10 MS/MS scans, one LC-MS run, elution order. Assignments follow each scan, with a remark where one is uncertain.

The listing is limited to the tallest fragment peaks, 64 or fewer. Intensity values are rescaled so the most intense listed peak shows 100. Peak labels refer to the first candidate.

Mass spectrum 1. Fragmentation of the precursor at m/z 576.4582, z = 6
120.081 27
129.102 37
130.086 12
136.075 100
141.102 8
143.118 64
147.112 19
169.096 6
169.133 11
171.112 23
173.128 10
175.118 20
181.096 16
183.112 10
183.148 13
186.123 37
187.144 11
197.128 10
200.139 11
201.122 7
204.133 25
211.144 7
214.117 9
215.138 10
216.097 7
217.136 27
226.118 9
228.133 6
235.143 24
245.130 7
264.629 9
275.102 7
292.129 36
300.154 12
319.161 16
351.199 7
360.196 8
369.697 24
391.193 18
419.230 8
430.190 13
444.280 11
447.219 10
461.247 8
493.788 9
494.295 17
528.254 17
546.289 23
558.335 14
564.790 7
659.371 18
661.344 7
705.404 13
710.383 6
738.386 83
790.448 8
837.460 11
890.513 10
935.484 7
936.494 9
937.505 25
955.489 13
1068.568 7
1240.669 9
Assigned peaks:
mz,ion
175.118,y1
391.193,y3
528.254,y4
264.629,y4(2+)
738.386,y6
369.697,y6(2+)
837.460,y7
419.230,y7(2+)
564.790,y9(2+)
171.112,b2
300.154,b3
143.118,a2
136.075,Imm-Y
Possible identities:
#1 GIELAVRPHSAPEYKDETMTVYQVPIHSER picked at isotope +1 (fairly confident, 90%)
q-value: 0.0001
Residues whose order the peaks leave open: G1-I2, L4-V21, Y22-Q23, P25-I26, S28-E29

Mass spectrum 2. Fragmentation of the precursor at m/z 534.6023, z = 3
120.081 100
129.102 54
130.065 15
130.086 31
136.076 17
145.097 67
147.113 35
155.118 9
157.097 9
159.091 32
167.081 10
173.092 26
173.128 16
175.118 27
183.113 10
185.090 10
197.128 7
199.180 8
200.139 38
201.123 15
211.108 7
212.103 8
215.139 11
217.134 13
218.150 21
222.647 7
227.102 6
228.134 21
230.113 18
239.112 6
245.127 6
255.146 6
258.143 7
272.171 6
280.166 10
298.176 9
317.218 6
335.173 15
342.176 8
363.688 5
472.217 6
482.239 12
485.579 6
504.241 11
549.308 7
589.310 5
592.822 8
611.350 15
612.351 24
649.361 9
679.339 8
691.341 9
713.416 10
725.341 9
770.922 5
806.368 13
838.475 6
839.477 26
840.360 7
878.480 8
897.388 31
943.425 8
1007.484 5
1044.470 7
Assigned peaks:
mz,ion
147.113,y1
218.150,y2
317.218,y3
691.341,y6
806.368,y7
943.425,y8
472.217,y8(2+)
1044.470,y9
679.339,y12(2+)
485.579,y13(3+)
245.127,b2
129.102,y1-H2O
130.086,y1-NH3
200.139,y2-H2O
201.123,y2-NH3
217.134,a2
280.166,internal-PSL-H2O
298.176,internal-PSL
649.361,internal-PSLLTH
120.081,Imm-F
Possible identities:
#1 FPSLLTHN[Deamidated]ENMVAK (fairly confident, 95%)
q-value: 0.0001
Residues whose order the peaks leave open: S3-L5, E9-M11

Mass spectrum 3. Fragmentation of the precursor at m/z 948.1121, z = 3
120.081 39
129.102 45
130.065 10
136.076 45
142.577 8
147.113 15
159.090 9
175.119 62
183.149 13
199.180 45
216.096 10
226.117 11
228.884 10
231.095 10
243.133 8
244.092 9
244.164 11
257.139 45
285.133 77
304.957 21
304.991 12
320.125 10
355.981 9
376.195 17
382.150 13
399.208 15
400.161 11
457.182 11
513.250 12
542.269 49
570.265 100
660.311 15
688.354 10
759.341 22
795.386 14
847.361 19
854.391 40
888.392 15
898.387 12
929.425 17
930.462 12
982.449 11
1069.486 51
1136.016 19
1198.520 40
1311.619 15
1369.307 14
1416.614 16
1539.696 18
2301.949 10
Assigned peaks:
mz,ion
175.119,y1
399.208,y3
513.250,y4
660.311,y5
854.391,y7
982.449,y8
1069.486,y9
1198.520,y10
1311.619,y11
1136.016,y19(2+)
285.133,b2
400.161,b3
457.182,b4
570.265,b5
795.386,b7
1416.614,b12
382.150,b3-H2O
257.139,a2
542.269,a5
216.096,internal-NT
226.117,internal-PQ
243.133,internal-LE
244.092,internal-QD
320.125,internal-FDG
120.081,Imm-F
136.076,Imm-Y
Possible identities:
#1 HFDGLPQNTYQDLLESQGHFNSHR picked at isotope +2 (fairly confident, 90%)
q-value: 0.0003
Residues whose order the peaks leave open: H1-F2, P6-Q7, N8-D12, G18-H19, S22-H23

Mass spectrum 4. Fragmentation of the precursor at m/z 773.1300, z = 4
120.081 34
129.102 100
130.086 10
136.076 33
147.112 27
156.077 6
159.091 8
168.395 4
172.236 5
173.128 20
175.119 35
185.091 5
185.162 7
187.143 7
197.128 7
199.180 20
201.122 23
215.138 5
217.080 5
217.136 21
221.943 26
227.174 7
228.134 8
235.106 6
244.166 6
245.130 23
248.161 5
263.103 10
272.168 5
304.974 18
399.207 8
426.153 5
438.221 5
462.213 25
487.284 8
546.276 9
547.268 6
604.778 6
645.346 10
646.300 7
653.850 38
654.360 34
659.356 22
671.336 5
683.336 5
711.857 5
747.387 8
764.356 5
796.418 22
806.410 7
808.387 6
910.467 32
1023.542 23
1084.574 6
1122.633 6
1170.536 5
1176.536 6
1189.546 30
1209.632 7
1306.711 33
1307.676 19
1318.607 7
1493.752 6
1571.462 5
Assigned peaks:
mz,ion
175.119,y1
399.207,y3
546.276,y4
659.356,y5
796.418,y6
910.467,y7
1023.542,y8
1122.633,y9
1209.632,y10
1306.711,y11
653.850,y11(2+)
671.336,b6
808.387,b7
462.213,b8(2+)
547.268,b10(2+)
604.778,b11(2+)
645.346,y11-NH3(2+)
646.300,b12-H2O(2+)
120.081,Imm-F
Possible identities:
#1 KIAQN[Deamidated]DHDLGDTSTVADPSVINHLFSHR picked at isotope +1 (leaning, 70%)
#2 KIAQ[Deamidated]NDHDLGDTSTVADPSVINHLFSHR picked at isotope +1 (doubtful, 20%)

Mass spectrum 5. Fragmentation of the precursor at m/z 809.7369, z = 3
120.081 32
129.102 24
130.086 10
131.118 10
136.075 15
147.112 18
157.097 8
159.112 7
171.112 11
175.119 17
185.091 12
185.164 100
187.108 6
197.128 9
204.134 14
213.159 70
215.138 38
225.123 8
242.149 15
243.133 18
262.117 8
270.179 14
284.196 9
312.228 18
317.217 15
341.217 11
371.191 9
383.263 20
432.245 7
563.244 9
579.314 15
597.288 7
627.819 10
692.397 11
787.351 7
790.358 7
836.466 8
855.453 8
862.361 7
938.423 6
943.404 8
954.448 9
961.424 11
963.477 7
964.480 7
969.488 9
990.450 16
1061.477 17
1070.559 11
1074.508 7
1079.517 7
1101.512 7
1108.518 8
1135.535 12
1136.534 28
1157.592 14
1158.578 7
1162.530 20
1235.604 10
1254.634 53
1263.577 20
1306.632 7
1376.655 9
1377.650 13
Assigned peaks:
mz,ion
147.112,y1
317.217,y3
159.112,y3(2+)
432.245,y4
579.314,y5
692.397,y6
855.453,y7
1070.559,y9
1157.592,y10
1254.634,y11
627.819,y11(2+)
213.159,b2
1074.508,b11
129.102,y1-H2O
130.086,y1-NH3
185.164,a2
157.097,internal-PS-CO
171.112,internal-AV
185.091,internal-PS
187.108,internal-VS
197.128,internal-VP
371.191,internal-SVPS
563.244,internal-PSTNY
120.081,Imm-F
136.075,Imm-Y
Possible identities:
#1 IVSSGN[Deamidated]GKNESVPSTNYLFDAVK (leaning, 65%)
#2 IVSSGNGKN[Deamidated]ESVPSTNYLFDAVK (doubtful, 15%)
The doubt is over which residue is modified.

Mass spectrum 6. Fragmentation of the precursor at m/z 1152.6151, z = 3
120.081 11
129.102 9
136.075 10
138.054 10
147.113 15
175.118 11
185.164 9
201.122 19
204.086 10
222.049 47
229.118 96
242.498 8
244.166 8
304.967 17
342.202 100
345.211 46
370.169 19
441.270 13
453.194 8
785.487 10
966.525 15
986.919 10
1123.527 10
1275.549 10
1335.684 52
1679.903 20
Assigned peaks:
mz,ion
147.113,y1
345.211,y3
785.487,y7
1679.903,y16
229.118,b2
342.202,b3
441.270,b4
1335.684,b13
129.102,y1-H2O
201.122,a2
370.169,internal-PTGN
Possible identities:
#1 DLIVPTGNPQDGKDLIVPTGNPQDGKDLIVPTK picked at isotope +1 (fairly confident, 90%)
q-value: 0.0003
Residues whose order the peaks leave open: D1-L2, P5-K13, D14-V17, P18-K26, D27-V30, P31-T32

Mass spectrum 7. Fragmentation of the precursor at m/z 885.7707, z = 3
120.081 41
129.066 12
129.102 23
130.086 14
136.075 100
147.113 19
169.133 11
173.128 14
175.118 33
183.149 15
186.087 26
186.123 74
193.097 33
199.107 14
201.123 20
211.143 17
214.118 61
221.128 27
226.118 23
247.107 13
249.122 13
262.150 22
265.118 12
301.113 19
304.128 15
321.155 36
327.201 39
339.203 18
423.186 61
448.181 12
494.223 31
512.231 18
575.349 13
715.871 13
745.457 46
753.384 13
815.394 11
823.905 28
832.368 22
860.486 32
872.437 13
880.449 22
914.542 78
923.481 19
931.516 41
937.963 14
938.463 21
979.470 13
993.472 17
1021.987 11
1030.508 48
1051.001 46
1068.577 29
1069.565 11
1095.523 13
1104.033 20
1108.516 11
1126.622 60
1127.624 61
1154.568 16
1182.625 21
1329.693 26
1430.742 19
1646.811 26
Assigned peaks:
mz,ion
147.113,y1
832.368,y17(2+)
1051.001,y21(2+)
1108.516,y22(2+)
214.118,b2
327.201,b3
129.102,y1-H2O
130.086,y1-NH3
993.472,y20-H2O(2+)
186.123,a2
Possible identities:
#1 NVLLDPQLVPGGGASEMAVAHALTEK with a calcium ion in place of two protons (+37.947 Da) (unlocalised) (tentative, 40%)

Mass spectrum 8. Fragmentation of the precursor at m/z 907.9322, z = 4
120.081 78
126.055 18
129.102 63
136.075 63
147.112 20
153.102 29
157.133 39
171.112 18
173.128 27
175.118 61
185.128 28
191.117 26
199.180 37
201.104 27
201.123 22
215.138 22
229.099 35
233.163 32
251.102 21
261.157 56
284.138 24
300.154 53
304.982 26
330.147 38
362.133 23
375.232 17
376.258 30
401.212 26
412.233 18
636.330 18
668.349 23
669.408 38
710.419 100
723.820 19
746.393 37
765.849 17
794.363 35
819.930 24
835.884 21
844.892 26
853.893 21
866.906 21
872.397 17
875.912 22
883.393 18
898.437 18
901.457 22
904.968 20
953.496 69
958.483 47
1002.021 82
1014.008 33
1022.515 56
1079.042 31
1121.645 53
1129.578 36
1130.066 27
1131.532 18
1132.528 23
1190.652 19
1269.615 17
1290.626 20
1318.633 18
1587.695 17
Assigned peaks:
mz,ion
175.118,y1
401.212,y3
710.419,y6
1121.645,y9
904.968,y16(2+)
953.496,y17(2+)
1002.021,y18(2+)
668.349,y18(3+)
201.104,b2-H2O
191.117,a2
300.154,internal-DAL
330.147,internal-PMT
412.233,internal-PWK
120.081,Imm-F
136.075,Imm-Y
Possible identities:
#1 AFSYDDALEDPAPMTPPPSDMGSIPWKPVIPER picked at isotope +2 (fairly confident, 90%)
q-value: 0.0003
Residues whose order the peaks leave open: A1-T15, P18-I24, P25-K27, P28-I30, P31-E32

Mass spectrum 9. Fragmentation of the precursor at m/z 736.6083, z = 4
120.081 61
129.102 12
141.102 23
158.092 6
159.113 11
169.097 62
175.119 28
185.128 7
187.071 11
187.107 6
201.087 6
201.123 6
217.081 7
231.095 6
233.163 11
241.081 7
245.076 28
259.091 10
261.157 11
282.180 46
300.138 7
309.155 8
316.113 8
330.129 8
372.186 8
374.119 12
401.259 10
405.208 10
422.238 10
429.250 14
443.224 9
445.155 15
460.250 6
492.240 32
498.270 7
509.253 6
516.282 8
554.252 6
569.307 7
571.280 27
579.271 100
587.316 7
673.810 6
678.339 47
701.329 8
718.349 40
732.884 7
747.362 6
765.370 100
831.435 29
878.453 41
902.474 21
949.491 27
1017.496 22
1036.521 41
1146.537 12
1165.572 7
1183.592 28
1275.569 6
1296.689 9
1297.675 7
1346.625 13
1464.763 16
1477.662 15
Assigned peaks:
mz,ion
175.119,y1
405.208,y3
492.240,y4
579.271,y5
678.339,y6
765.370,y7
878.453,y8
949.491,y9
1036.521,y10
1183.592,y11
1464.763,y14
732.884,y14(2+)
372.186,b3
443.224,b4
571.280,b5
718.349,b6
831.435,b7
902.474,b8
1017.496,b9
509.253,b9(2+)
1146.537,b10
1275.569,b11
1346.625,b12
673.810,b12(2+)
1477.662,b13
158.092,y1-NH3
747.362,y7-H2O
1165.572,y11-H2O
554.252,b5-NH3
701.329,b6-NH3
141.102,internal-PA-CO
159.113,internal-SV-CO
169.097,internal-PA
185.128,internal-LA
187.071,internal-AD
187.107,internal-SV
201.087,internal-EA
201.123,internal-LS
217.081,internal-DE-CO
231.095,internal-TE
233.163,internal-FL-CO
241.081,internal-EE-H2O
245.076,internal-DE
259.091,internal-EE
261.157,internal-FL
282.180,internal-PAL
300.138,internal-AMP
316.113,internal-ADE
330.129,internal-EEA
374.119,internal-DEE
429.250,internal-PALF
445.155,internal-ADEE
460.250,internal-AQFL
516.282,internal-PALFS
587.316,internal-PALFSA
120.081,Imm-F
Possible identities:
#1 KDQAQFLADEEAMPALFSALSVSSTER picked at isotope +2 (confident, 99%)
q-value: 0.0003
Residues whose order the peaks leave open: K1-Q3, P14-L16, T25-E26

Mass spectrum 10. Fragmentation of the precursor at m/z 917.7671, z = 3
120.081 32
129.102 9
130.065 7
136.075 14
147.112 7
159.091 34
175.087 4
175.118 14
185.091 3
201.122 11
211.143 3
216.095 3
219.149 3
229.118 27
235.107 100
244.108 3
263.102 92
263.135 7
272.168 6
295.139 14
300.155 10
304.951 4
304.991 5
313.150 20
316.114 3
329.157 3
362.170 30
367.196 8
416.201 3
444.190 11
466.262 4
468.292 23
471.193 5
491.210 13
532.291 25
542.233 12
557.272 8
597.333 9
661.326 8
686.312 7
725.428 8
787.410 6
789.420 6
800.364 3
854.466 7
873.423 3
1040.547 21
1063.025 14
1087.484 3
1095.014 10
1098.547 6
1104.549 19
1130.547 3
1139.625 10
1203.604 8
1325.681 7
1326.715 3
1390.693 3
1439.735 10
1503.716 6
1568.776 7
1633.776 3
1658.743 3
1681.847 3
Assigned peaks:
mz,ion
175.118,y1
532.291,y4
661.326,y5
789.420,y6
1104.549,y8
1203.604,y9
1503.716,y11
873.423,y13(2+)
1095.014,y17(2+)
1130.547,y18(2+)
263.102,b2
362.170,b3
491.210,b4
468.292,y4-CH4SO
597.333,y5-CH4SO
725.428,y6-CH4SO
854.466,y7-CH4SO
1040.547,y8-CH4SO
1325.681,y10-CH4SO
1439.735,y11-CH4SO
1568.776,y12-CH4SO
1681.847,y13-CH4SO
1063.025,y17-CH4SO(2+)
1098.547,y18-CH4SO(2+)
235.107,a2
185.091,internal-PS
201.122,internal-VE-CO
211.143,internal-PL
216.095,internal-SQ
229.118,internal-VE
295.139,internal-PSQ-H2O
300.155,internal-VEA
313.150,internal-PSQ
444.190,internal-PSQM
557.272,internal-PSQML
686.312,internal-PSQMLE
120.081,Imm-F
159.091,Imm-W
Possible identities:
#1 DFVEAPSQMLENWVWEKEPLM[Oxidation]R picked at isotope +1 (fairly confident, 95%)
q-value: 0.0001
Residues whose order the peaks leave open: D1-F2, P6-M9, L10-E11, N12-W13, W15-E16, P19-M21

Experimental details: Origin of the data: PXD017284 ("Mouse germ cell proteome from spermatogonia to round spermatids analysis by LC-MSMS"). The sample comes from Mus musculus. Experimental condition: material: male germ cells; fraction: fraction 3. Proteins were digested with trypsin. Peptides were fragmented with HCD and the spectra were recorded on Q Exactive HF.